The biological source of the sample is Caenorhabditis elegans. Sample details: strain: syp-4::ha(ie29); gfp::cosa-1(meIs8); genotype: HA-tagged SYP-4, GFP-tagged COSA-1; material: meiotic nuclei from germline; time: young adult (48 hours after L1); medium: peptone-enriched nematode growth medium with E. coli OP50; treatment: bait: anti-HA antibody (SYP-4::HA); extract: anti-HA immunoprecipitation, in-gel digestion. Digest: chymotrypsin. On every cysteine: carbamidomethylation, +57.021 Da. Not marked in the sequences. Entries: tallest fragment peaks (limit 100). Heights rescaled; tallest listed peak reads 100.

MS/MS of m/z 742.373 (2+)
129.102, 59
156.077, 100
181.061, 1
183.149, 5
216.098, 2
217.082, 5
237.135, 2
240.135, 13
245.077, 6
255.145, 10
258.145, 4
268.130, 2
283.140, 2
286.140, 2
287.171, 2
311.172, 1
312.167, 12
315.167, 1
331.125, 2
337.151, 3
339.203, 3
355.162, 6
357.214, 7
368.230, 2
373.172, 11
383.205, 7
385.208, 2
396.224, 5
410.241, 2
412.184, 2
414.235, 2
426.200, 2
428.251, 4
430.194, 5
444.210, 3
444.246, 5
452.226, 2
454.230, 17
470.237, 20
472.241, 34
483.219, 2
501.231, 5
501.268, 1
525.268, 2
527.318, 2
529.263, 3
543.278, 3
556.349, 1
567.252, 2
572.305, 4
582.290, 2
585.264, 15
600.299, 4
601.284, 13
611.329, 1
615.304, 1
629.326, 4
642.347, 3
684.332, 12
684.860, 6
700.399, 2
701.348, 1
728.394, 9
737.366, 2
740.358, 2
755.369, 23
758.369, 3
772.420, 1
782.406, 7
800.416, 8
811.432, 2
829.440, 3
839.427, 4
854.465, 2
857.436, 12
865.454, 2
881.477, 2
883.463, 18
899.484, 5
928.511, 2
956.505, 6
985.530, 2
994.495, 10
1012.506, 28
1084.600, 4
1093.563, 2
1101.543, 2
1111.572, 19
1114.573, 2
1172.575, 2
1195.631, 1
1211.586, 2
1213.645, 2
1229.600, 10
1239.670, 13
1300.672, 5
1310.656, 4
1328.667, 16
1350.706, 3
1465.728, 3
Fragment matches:
156.077 → y1
255.145 → y2
312.167 → y3
383.205 → y4
470.237 → y5
585.264 → y6
684.332 → y7
755.369 → y8
883.463 → y9
1012.506 → y10
1111.572 → y11
1239.670 → y12
684.860 → y13^2+
245.077 → b2
373.172 → b3
472.241 → b4
601.284 → b5
800.416 → b7
899.484 → b8
1101.543 → b10
1172.575 → b11
1229.600 → b12
615.304 → b12^2+
1328.667 → b13
237.135 → y2-H2O
452.226 → y5-H2O
567.252 → y6-H2O
865.454 → y9-H2O
994.495 → y10-H2O
1093.563 → y11-H2O
611.329 → y12-H2O^2+
1350.706 → y13-H2O
355.162 → b3-H2O
454.230 → b4-H2O
782.406 → b7-H2O
881.477 → b8-H2O
1211.586 → b12-H2O
1310.656 → b13-H2O
217.082 → a2
444.246 → a4
772.420 → a7
1300.672 → a13
216.098 → SAG internal
240.135 → EK-H2O internal
258.145 → EK internal
286.140 → AVD internal
315.167 → SAGV internal
331.125 → DSAG internal
339.203 → EKV-H2O internal
357.214 → EKV internal
414.235 → KAVD internal
428.251 → VEKA internal
Peptide matches: {"DEKVEKAVDSAGVH": "99%"}
PTMs: none
Chemical formula: C62H102N18O24
Calculated mass: 1482.7314 Da
Cleavages seen: 13 of 13
Termini: one end was not made by the enzyme